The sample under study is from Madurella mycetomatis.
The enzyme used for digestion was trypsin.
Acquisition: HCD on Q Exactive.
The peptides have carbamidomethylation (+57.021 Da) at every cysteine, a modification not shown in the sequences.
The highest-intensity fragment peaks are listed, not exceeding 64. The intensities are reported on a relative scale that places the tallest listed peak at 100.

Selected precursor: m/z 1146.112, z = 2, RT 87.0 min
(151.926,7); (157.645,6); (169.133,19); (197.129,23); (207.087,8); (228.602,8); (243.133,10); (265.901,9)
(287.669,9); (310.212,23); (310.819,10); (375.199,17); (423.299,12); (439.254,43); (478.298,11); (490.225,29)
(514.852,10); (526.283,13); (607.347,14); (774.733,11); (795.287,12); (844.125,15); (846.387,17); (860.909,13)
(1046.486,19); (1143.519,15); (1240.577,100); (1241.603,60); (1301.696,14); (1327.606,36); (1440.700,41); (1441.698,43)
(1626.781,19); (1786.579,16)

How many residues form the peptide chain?
It contains 21 residues.

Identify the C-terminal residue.
Arginine, i.e. R.

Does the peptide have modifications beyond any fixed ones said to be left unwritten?
No, none.

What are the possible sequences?
LIPVLESVLSPPAEQLDDEAR
Reliability: 0.99
Next best: none

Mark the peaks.
int. PV-CO 169.133 | int. PV 197.129 | int. LE 243.133 | int. IPV 310.212 | y3 375.199 | b4 423.299 | int. PVLE 439.254 | y4 490.225 | int. PVLES 526.283 | y7 846.387 | y9 1046.486 | y10 1143.519 | y11 1240.577 | y12 1327.606 | y13 1440.700 | y13 iso1 1441.698 | y15 1626.781

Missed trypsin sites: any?
No site was missed.

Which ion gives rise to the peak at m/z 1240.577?
m/z 1240.577 represents y11, namely the last 11 residues (PPAEQLDDEAR), charge 1+.